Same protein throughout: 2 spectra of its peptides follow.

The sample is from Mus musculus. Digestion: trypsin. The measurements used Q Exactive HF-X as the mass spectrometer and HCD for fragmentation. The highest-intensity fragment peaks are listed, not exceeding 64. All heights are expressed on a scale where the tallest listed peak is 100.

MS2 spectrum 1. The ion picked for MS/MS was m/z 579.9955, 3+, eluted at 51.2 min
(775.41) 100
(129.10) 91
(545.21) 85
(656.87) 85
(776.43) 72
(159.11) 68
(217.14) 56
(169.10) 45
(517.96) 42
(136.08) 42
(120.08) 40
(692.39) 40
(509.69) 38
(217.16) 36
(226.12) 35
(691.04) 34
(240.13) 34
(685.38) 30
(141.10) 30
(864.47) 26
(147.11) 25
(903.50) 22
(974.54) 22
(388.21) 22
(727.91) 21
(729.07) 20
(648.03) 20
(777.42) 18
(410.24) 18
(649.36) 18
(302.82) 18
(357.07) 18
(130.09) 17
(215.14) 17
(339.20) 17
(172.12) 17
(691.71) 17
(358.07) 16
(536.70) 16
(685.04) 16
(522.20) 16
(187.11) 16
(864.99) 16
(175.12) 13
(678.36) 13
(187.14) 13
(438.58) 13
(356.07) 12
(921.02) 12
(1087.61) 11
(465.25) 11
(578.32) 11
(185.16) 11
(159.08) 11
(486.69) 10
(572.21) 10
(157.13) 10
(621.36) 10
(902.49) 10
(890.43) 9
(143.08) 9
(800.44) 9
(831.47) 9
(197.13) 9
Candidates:
  SVPAAPQLAKPGTTMLR	0.99
Ions assigned:
  775.41 y7
  656.87 y12^2
  776.43 y15^2
  159.11 a2
  169.10 b2-H2O
  517.96 y15^3
  692.39 y13^2
  240.13 internal PAA
  903.50 y8
  974.54 y9
  388.21 y7^2
  727.91 y14^2
  410.24 internal APQL
  339.20 internal PQL
  187.11 b2
  175.12 y1
  678.36 y6
  1087.61 y10
  465.25 internal PAAPQ

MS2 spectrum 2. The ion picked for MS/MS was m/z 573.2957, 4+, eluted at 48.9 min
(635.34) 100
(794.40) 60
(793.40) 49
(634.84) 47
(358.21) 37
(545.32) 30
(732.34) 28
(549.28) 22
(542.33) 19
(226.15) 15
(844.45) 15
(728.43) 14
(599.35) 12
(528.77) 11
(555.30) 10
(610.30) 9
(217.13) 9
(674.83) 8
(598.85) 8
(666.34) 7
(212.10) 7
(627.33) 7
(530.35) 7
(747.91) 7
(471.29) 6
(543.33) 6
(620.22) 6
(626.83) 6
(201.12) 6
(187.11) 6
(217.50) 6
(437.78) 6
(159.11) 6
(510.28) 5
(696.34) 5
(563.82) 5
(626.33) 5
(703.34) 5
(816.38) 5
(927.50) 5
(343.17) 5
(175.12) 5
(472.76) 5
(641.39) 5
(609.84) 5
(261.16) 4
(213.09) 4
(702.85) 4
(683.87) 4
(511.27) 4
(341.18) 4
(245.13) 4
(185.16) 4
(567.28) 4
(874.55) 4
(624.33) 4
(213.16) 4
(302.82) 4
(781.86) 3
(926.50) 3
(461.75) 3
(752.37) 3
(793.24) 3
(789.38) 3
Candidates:
  RTIKETDPDYEDVSVALPNK	0.99
Ions assigned:
  358.21 y3
  732.34 b12^2
  542.33 y5
  844.45 b7
  728.43 y7
  528.77 b9^2
  610.30 b10^2
  674.83 b11^2
  666.34 y12-H2O^2
  471.29 y4
  620.22 internal PDYED
  816.38 b14-H2O^2
  641.39 y6
  261.16 y2
  341.18 y3-NH3
  781.86 b13^2

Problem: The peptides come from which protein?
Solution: YEATS domain-containing protein 2 (Yeats2, Q3TUF7).

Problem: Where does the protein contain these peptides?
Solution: RTIKETDPDYEDVSVALPNK (6-25), SVPAAPQLAKPGTTMLR (916-932).

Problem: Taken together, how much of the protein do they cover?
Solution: 3%, that is 37 of 1407 residues.